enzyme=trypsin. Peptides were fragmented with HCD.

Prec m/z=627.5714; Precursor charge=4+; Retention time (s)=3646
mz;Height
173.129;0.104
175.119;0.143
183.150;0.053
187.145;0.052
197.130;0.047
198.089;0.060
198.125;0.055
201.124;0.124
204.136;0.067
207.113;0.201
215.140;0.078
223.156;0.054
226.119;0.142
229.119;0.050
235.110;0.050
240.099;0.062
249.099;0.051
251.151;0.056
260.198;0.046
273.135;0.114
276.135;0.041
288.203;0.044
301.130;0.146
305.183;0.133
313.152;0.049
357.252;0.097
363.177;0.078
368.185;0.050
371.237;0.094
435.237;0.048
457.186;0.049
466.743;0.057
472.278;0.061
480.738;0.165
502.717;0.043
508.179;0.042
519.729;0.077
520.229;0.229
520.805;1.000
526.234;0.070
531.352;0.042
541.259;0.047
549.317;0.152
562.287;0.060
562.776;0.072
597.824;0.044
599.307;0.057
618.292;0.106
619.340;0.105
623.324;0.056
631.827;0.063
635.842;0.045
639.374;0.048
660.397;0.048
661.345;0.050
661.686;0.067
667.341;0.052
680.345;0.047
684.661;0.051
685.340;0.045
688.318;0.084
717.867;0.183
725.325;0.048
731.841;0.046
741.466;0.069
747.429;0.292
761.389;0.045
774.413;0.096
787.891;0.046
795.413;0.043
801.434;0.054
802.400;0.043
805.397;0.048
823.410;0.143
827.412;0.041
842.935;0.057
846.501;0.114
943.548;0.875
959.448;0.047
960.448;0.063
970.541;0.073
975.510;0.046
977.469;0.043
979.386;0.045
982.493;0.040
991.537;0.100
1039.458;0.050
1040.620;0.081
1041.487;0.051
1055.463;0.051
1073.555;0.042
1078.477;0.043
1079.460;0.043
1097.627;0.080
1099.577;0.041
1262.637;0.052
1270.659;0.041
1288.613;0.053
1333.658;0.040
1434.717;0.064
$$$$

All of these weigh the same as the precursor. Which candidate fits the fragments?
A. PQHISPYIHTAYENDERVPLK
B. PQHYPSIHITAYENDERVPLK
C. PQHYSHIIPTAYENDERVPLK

Candidate B.

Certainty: 99%
Identified fragments: y(2) 260.20; y(3) 357.25; y(6) 741.47; y(6)^2+ 371.24; y(8) 970.54; y(9) 1099.58; y(10) 1262.64; y(10)^2+ 631.83; y(11) 1333.66; y(11)^2+ 667.34; y(12) 1434.72; y(12)^2+ 717.87; y(13)^2+ 774.41; y(14)^2+ 842.94; y(14)^3+ 562.29; y(17)^2+ 991.54; y(17)^3+ 661.35; y(19)^3+ 761.39; b(2) 226.12; b(3) 363.18; b(4) 526.23; b(7) 823.41; b(8)^2+ 480.74; b(9) 1073.56; b(11)^2+ 623.32; b(17)^3+ 684.66; b(7)-18 805.40; a(2) 198.13; a(7) 795.41; int(PSIH) 435.24